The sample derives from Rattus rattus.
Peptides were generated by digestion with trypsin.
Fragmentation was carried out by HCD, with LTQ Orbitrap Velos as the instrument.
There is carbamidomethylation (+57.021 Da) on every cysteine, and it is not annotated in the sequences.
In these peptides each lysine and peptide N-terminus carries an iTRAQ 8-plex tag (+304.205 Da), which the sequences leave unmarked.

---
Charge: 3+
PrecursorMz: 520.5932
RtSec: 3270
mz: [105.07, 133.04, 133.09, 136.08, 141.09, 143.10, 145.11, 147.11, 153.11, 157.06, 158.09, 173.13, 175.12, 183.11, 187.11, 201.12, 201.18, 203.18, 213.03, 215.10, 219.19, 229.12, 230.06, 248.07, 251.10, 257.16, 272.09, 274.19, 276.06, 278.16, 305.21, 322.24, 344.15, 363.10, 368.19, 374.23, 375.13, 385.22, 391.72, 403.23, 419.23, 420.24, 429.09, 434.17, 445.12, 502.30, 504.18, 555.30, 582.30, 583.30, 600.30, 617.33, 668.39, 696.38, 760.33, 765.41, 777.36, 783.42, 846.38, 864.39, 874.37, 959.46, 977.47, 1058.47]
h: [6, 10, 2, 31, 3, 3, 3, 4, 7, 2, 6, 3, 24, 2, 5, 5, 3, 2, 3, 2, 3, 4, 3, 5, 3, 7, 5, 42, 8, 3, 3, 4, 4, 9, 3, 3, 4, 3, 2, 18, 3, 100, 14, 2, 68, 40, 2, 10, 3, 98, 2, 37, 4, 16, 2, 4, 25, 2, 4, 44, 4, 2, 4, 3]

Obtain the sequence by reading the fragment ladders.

The precursor appears at m/z 520.5932 with charge 3+; its neutral mass is 1558.758 Da.

y ladder (C-terminus first), start = water + proton (19.018):
y1 175.12: +156.10 = R
y2 274.19: +99.07 = V
y3 403.23: +129.04 = E
y4 502.30: +99.07 = V
y5 617.33: +115.03 = D
y6 777.36: +160.03 = C(+57.02)
y7 864.39: +87.03 = S
y8 977.47: +113.08 = L/I
End of the y ladder to MH+: 582.30 = possibly D + Y, or F + M, or M + M(+15.99), after taking off the terminal +304.21 (order not shown)

b ladder as read from the N-terminus, with a proton (1.007) as the base:
b1 420.24: +419.23 = a mass that would fit D, after taking off the terminal +304.21
b2 583.30: +163.06 = Y
b3 696.38: +113.08 = L/I
b4 783.42: +87.04 = S
b6 1058.47: +275.05 = possibly C(+57.02) + D (order not shown)

That gives (419.23 Da)YLSCDVEVR; these steps do not settle the rest. I and L are not distinguished.

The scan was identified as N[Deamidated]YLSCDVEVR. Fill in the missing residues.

419.23 Da is [iTRAQ8plex]-N[Deamidated], whose residues add up to 419.232.
The whole peptide comes to 1558.760 Da, against 1558.758 measured.

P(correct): 0.99
Ions assigned: 420.24 is b1; 583.30 is b2; 864.39 is y7; 274.19 is y2; 502.30 is y4; 617.33 is y5; 136.08 is Y immonium; 777.36 is y6; 175.12 is y1; 403.23 is y3; 696.38 is b3; 555.30 is a2; 133.04 is C(cam) immonium; 363.10 is internal SCD; 276.06 is internal CD; 257.16 is y2-17; 158.09 is y1-17; 248.07 is internal SC; 201.12 is internal LS; 187.11 is internal DV-28; 765.41 is b4-18; 229.12 is internal VE; 344.15 is internal DVE; 846.38 is y7-18; 668.39 is a3; 977.47 is y8; 375.13 is internal CDV; 385.22 is y3-18; 305.21 is whole tag; 230.06 is internal SC-18; 173.13 is internal LS-28; 1058.47 is b6; 504.18 is internal CDVE; 215.10 is internal DV; 959.46 is y8-18; 600.30 is y5-17; 783.42 is b4; 760.33 is y6-17; 183.11 is internal LS-18